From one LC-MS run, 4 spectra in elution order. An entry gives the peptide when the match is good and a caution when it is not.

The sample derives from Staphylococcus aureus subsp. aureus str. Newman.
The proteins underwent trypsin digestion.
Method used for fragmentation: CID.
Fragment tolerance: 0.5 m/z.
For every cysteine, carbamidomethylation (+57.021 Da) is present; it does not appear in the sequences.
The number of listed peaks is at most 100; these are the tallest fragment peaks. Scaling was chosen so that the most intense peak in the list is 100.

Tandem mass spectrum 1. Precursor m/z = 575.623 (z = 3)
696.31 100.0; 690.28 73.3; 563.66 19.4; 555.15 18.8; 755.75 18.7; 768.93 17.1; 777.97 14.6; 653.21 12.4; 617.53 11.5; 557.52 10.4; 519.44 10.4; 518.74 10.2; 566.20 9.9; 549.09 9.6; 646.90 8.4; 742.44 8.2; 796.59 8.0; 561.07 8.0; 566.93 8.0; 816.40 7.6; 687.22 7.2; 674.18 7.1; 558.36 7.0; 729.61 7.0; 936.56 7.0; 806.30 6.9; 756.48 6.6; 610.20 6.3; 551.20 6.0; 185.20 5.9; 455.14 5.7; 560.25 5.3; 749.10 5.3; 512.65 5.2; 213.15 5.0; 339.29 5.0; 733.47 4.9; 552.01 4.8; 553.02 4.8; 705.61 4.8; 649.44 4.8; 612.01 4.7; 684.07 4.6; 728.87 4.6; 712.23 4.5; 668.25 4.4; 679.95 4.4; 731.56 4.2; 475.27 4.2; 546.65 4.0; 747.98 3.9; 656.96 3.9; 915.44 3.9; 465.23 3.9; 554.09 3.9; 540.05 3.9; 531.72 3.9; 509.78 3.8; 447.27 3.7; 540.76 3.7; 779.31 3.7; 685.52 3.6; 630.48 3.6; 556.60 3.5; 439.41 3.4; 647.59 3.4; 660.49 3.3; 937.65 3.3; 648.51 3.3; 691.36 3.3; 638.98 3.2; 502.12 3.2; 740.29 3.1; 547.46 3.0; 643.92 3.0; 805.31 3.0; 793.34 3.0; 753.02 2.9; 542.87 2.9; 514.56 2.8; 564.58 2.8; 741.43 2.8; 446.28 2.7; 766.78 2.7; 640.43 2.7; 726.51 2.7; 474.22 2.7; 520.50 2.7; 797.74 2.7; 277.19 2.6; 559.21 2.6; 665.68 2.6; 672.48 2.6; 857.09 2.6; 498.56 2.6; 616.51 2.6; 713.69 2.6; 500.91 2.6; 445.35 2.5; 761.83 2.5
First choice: AVAGEGPTLIETM[+15.9949]TYR
Reliability: highly likely, 90%
Close rivals: nothing close
Modifications: oxidation on M13 | Intensity explained: 8% | Species: Staphylococcus aureus | Order not fixed by the main ion series: A1-V2, G4-L9, E11-R16
Ion assignments:
742.44: y13(2+)
768.93: y14-18(2+)
777.97: y14(2+)
796.59: b9
797.74: b9 iso1
816.40: y6

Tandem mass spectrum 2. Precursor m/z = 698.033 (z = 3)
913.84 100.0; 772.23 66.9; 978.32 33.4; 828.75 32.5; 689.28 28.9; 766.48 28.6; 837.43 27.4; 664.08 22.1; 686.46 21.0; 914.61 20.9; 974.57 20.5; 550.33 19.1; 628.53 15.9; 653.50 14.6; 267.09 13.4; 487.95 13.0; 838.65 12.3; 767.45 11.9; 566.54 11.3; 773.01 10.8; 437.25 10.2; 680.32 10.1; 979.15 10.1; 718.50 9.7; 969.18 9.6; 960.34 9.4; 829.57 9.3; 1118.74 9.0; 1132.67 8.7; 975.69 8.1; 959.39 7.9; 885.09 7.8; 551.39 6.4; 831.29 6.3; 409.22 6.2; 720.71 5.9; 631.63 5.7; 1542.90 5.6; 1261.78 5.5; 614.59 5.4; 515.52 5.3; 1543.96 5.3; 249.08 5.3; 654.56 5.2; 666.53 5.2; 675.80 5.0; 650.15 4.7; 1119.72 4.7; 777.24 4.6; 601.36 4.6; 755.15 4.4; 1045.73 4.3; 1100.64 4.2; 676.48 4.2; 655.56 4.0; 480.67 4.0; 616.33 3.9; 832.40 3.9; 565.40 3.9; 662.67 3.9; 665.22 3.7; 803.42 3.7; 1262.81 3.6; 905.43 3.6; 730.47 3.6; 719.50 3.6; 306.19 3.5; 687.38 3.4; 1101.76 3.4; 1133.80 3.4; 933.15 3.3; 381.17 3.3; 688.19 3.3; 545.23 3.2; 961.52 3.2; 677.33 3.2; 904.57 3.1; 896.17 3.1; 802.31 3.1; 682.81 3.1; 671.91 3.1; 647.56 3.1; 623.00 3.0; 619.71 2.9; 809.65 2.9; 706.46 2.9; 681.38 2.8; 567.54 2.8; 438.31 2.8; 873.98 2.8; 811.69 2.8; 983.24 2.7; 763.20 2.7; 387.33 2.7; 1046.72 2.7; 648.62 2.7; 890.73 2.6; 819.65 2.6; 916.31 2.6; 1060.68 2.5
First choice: HEGIIPAIESAHALSYVER
Reliability: almost certain, 99%
Close rivals: nothing close
Modifications: none | Intensity explained: 62% | Species: Staphylococcus aureus | Order not fixed by the main ion series: Y16-R19
Ion assignments:
267.09: b2
306.19: b3-18
437.25: b4
438.31: b4 iso1
487.95: y8(2+)
550.33: b5
551.39: b5 iso1
566.54: y4
567.54: y4 iso1
628.53: b12(2+)
647.56: b6
653.50: y5
654.56: y5 iso1
664.08: b13(2+)
718.50: b7
719.50: b7 iso1
766.48: y6
767.45: y6 iso1
772.23: y14(2+)
828.75: y15(2+)
837.43: y7
885.09: y16(2+)
913.84: y17(2+)
969.18: y18-18(2+)
974.57: y8
975.69: y8 iso1
978.32: y18(2+)
1045.73: y9
1046.72: y9 iso1
1118.74: b11
1119.72: b11 iso1
1132.67: y10
1133.80: y10 iso1
1261.78: y11
1262.81: y11 iso1
1542.90: y14
1543.96: y14 iso1

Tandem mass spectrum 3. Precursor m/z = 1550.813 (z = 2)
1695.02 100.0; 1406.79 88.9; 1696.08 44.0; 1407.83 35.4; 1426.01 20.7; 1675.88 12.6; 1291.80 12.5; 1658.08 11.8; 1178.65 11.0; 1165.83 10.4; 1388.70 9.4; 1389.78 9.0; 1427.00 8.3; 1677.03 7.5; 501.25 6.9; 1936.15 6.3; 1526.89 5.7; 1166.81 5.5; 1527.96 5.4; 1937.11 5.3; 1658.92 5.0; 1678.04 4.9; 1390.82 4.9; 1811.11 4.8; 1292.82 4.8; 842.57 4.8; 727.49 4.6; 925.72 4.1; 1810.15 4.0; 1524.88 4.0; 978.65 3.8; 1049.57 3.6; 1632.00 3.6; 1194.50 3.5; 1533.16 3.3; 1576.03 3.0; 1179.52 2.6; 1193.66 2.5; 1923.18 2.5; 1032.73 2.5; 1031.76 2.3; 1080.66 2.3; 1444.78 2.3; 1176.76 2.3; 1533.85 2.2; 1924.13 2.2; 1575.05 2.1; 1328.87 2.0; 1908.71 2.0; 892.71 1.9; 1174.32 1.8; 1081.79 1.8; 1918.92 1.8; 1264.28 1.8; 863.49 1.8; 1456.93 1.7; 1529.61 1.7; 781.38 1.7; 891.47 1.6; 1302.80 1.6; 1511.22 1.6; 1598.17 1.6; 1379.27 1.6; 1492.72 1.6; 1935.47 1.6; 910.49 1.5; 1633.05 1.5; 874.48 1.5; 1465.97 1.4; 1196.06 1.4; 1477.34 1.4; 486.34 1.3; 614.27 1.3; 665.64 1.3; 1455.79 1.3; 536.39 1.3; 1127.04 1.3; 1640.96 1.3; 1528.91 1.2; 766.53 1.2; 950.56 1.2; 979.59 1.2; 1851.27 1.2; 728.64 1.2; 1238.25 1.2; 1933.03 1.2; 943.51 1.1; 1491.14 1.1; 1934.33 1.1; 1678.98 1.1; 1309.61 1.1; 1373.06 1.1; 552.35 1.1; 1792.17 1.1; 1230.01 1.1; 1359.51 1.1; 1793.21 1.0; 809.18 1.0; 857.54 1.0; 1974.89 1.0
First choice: NVLGLEGAHSAELDPATPYPIIDLLPEQK
Reliability: almost certain, 99%
Close rivals: nothing close
Modifications: none | Intensity explained: 77% | Species: Staphylococcus aureus | Order not fixed by the main ion series: N1-S10, P15-A16, P18-Y19, P20-I22, P26-K29
Ion assignments:
501.25: y4
727.49: y6
728.64: y6 iso1
842.57: y7
978.65: b10
979.59: b10 iso1
1031.76: b11-18
1032.73: b11-17
1049.57: b11
1165.83: y10
1166.81: y10 iso1
1178.65: b12
1179.52: b12 iso1
1291.80: b13
1292.82: b13 iso1
1388.70: b14-18
1406.79: b14
1407.83: b14 iso1
1426.01: y12
1427.00: y12 iso1
1526.89: y13
1527.96: y13 iso1
1575.05: b16
1658.08: b17-18
1675.88: b17
1695.02: y15
1696.08: y15 iso1
1810.15: y16
1811.11: y16 iso1
1923.18: y17
1924.13: y17 iso1
1936.15: b19
1937.11: b19 iso1

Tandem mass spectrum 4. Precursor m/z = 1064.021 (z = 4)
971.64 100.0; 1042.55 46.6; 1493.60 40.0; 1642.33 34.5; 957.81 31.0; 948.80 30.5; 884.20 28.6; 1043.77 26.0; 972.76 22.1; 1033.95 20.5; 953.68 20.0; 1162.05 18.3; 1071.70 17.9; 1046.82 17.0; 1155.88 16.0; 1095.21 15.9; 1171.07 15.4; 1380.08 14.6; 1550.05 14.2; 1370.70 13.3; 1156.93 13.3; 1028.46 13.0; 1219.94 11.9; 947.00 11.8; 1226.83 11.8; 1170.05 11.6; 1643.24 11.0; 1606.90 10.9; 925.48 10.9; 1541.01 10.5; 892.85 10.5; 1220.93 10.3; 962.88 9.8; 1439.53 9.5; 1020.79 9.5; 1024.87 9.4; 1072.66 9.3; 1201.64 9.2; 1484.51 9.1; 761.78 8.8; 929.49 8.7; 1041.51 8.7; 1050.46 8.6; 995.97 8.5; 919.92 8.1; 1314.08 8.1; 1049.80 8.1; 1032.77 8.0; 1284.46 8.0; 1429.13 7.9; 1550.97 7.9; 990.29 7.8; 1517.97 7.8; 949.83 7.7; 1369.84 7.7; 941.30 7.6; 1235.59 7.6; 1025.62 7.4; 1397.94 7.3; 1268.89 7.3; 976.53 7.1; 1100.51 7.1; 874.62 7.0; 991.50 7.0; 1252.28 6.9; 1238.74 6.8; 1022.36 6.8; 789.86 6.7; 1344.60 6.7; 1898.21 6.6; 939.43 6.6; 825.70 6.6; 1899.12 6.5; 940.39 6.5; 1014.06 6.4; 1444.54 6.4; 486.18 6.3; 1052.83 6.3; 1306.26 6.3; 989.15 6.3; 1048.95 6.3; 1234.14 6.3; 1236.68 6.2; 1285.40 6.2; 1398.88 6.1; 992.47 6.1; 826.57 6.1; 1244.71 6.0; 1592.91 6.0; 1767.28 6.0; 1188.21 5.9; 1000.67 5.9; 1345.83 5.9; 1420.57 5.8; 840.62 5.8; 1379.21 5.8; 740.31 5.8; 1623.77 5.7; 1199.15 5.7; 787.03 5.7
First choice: TTDVTGVVHLPEGTEMVM[+15.9949]PGDNVEMTVELIAPIAIEDGTR
Reliability: about even, 55%
Close rivals: TTDVTGVVHLPEGTEM[+15.9949]VMPGDNVEMTVELIAPIAIEDGTR (less likely, 20%); TTDVTGVVHLPEGTEMVMPGDNVEM[+15.9949]TVELIAPIAIEDGTR (less likely, 15%)
The doubt is over which residue is modified.
Species: Staphylococcus aureus
Ion assignments (top candidate):
874.62: y8
884.20: b17(2+)
929.49: y17(2+)
948.80: b18-18(2+)
953.68: y9-18
957.81: b18(2+)
971.64: y9
972.76: y9 iso1
1042.55: y10
1155.88: y11
1156.93: y11 iso1
1171.07: y22(2+)
1268.89: y12
1397.94: y13
1398.88: y13 iso1
1484.51: b28-18(2+)
1493.60: b28(2+)
1541.01: b29-18(2+)
1550.05: b29(2+)